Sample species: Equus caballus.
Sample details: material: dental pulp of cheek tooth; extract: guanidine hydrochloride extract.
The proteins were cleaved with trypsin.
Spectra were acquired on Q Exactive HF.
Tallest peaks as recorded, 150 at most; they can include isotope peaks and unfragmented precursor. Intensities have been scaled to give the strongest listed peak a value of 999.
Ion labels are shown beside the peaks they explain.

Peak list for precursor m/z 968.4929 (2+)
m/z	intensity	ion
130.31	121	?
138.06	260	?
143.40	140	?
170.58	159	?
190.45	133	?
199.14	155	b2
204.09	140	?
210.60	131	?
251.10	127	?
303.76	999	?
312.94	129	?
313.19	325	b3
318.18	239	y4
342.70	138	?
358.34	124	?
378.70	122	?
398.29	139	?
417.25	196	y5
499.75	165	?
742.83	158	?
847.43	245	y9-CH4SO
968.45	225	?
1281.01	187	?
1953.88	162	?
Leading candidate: VVNVEIIEEPM[Oxidation]SYVGGGK
Chance of being right: 0.60
Lower-ranked matches: other, 0.40
Observed mass: 1934.971 Da